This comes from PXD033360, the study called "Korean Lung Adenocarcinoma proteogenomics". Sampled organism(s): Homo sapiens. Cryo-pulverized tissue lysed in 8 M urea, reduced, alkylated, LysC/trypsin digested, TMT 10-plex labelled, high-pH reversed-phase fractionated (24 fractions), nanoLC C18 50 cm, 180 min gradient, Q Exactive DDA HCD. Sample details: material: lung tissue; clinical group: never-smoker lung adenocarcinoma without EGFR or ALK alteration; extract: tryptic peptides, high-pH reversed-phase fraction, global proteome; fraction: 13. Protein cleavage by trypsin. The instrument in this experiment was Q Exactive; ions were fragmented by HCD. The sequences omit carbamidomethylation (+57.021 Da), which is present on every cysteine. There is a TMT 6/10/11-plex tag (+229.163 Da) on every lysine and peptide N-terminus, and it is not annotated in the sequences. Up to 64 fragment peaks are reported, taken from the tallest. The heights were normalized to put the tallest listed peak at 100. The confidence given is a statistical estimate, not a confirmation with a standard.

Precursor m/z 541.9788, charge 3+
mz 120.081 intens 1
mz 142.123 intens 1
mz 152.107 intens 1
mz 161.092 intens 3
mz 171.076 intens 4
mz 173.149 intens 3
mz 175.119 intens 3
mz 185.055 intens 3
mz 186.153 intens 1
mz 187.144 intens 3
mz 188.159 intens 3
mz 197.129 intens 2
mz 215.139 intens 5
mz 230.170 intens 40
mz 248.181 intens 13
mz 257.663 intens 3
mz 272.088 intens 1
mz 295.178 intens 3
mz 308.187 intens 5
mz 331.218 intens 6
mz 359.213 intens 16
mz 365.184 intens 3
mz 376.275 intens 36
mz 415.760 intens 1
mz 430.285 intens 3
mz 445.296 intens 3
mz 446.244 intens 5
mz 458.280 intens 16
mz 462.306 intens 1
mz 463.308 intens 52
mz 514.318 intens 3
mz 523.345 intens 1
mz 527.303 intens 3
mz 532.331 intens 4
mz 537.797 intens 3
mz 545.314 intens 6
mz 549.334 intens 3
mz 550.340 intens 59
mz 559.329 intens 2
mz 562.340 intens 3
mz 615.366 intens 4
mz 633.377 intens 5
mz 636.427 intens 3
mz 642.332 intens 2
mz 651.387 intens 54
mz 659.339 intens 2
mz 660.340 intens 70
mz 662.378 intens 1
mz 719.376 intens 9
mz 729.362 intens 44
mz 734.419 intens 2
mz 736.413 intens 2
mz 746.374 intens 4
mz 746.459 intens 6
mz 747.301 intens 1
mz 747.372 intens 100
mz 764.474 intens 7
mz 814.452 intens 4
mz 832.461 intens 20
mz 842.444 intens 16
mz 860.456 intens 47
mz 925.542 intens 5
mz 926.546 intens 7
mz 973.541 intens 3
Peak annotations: {"376.275": "y1 +K", "463.308": "y2 +S", "550.340": "y3 +S", "651.387": "y4 +T", "764.474": "y5 +L", "359.213": "b1 +E", "458.280": "b2 +V", "545.314": "b3 +S", "660.340": "b4 +D", "747.372": "b5 +S", "860.456": "b6 +L", "973.541": "b7 +L", "445.296": "y2-18", "532.331": "y3-18", "633.377": "y4-18", "746.459": "y5-18", "527.303": "b3-18", "642.332": "b4-18", "729.362": "b5-18", "842.444": "b6-18", "331.218": "a1", "430.285": "a2", "719.376": "a5", "832.461": "a6", "187.144": "int(LT-28)", "197.129": "int(LT-18)", "215.139": "int(LT)", "230.170": "tag ion"}
Peptide call: EVSDSLLTSSK
Probability correct: 0.99
Competing matches: none found
Mods: only the fixed ones
Molecular formula: C64[13C]8H124N14[15N]2O25
Precursor error: +0.8 ppm
Protein match: Perilipin-2 (PLIN2, Q99541)
Organism: Homo sapiens